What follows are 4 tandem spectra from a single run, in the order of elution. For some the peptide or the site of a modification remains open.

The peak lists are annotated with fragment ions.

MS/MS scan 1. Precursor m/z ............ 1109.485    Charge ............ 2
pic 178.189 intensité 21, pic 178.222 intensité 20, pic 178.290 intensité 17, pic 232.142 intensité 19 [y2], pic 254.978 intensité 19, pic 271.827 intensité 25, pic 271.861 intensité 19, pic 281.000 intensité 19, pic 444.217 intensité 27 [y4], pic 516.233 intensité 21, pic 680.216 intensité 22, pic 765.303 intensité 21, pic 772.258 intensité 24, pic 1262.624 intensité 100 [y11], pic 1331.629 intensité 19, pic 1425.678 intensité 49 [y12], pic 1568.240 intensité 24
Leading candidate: DMGSC[+57.0215]EIYPQTIQHNPN[+0.9840]GR, weak

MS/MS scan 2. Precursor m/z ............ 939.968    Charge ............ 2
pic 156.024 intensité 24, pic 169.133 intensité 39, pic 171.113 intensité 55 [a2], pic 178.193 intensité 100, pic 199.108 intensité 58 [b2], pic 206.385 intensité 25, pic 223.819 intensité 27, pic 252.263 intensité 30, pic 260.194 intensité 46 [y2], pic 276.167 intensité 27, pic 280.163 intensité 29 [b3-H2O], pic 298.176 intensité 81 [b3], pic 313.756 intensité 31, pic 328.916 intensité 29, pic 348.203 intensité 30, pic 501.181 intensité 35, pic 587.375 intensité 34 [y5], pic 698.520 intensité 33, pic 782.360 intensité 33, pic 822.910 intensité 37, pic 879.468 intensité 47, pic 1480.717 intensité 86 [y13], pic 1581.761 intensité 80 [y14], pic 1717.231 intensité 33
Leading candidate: TPVTSDEDQGYVDLVIK, strong
Modified residues: none | Theoretical neutral mass: 1877.9258 Da | Backbone bonds with an ion: 5 of 16 | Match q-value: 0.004 | From protein: NADH-cytochrome b5 reductase 1 (CYB5R1, Q9UHQ9) | Organism: Homo sapiens

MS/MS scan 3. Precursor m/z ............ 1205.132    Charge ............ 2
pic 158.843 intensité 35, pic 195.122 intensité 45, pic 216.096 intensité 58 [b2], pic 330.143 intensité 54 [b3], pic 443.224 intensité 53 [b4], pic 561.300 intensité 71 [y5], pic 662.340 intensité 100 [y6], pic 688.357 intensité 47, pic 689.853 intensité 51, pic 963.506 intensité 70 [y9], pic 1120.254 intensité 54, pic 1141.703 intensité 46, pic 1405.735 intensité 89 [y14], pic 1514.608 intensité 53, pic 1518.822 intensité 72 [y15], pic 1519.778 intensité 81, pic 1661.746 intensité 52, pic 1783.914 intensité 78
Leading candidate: SQNILATYLSGAQVSTITPTSTR, strong
Modified residues: none | Theoretical neutral mass: 2408.2547 Da | Backbone bonds with an ion: 8 of 22 | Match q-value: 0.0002 | From protein: Prolow-density lipoprotein receptor-related protein 1 (LRP1, Q07954) | Organism: Homo sapiens

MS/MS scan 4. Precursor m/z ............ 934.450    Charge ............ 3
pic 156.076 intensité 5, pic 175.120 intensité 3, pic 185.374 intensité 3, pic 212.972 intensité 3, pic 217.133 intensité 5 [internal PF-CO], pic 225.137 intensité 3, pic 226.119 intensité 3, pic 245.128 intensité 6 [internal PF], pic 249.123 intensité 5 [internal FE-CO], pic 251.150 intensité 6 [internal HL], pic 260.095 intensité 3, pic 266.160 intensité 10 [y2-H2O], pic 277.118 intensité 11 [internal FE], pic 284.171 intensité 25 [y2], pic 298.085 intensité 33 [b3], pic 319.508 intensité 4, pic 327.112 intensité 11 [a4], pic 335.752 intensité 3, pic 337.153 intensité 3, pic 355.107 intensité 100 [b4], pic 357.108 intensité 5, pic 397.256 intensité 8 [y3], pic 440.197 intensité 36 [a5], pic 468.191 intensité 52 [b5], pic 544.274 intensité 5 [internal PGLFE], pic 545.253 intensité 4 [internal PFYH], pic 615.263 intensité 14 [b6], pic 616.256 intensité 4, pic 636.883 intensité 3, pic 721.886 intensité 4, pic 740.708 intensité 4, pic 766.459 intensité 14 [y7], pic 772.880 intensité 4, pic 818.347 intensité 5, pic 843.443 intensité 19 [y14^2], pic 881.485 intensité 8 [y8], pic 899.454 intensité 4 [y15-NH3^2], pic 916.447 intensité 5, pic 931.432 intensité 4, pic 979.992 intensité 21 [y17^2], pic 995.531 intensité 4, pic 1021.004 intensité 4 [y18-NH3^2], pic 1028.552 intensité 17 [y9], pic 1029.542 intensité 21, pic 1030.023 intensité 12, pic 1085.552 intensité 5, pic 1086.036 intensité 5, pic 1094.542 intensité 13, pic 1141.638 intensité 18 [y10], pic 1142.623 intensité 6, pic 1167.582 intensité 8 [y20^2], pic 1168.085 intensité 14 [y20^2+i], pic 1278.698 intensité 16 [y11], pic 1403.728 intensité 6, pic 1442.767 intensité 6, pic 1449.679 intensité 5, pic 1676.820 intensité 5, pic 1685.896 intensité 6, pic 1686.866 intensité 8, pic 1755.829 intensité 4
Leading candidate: C[+39.9949]GPGLFEVGSEPFYHLFDGQALLHK, moderate

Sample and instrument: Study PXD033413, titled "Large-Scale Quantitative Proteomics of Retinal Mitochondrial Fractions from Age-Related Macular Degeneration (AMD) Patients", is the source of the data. Species sampled: Homo sapiens. Recorded for this sample: material: retinal pigment epithelium, organelle-enriched fraction; clinical group: no AMD (Minnesota Grading System stage 1). Cleavage enzyme: trypsin. What were the spectra measured on? Orbitrap Fusion Lumos.